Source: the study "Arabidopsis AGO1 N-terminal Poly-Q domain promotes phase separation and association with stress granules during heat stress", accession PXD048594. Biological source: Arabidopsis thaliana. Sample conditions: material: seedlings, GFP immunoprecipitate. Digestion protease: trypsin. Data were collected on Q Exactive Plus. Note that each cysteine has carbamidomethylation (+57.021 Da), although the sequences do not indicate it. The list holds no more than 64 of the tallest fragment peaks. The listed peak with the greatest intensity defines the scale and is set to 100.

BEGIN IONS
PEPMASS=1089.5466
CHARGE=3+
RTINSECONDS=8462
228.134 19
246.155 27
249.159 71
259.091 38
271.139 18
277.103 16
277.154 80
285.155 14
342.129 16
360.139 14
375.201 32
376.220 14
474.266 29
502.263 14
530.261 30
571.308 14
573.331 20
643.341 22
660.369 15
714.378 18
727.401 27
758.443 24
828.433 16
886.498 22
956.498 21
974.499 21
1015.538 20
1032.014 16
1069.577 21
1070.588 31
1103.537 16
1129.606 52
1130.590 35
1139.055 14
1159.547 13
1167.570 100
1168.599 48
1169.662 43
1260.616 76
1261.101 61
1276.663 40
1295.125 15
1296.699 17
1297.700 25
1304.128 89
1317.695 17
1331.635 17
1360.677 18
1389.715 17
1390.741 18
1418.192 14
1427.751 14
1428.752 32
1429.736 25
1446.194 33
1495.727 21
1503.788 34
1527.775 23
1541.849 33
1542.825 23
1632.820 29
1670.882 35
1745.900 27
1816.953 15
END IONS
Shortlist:
  LYVGNLSWGVDDMALENLFNEQGKVVEAR - 0.99
Modified residues: none
Formula: C145H224N38O46S
Monoisotopic mass: 3265.6078 Da
Precursor error: +3.1 ppm
Matched intensity: 58%
Bond coverage: 22 of 28
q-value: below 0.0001
Peak identities:
y2: 246.155
y3: 375.201
y4: 474.266
y5: 573.331
y7: 758.443
y8: 886.498
y9: 1015.538
y10: 1129.606
y11: 1276.663
y13: 1503.788
y14: 1632.820
y15: 1745.900
y16: 1816.953
y17^2: 974.499
y18^2: 1032.014
y20^2: 1139.055
y21^2: 1167.570
y22^2: 1260.616
y23^2: 1304.128
y24^2: 1360.677
y26^2: 1446.194
y27^2: 1495.727
b2: 277.154
b3: 376.220
b6: 660.369
y23-H2O^2: 1295.125
b5-NH3: 530.261
b6-NH3: 643.341
a2: 249.159
NL internal: 228.134
VGN internal: 271.139
GNL internal: 285.155
Likely interfering peptide: KEIAEGVTQIVQMLETEEE, charge 2, m/z 1088.53; its peaks: y2 277.103, b5 571.308, b7 727.401, b9 956.498, b13 1427.751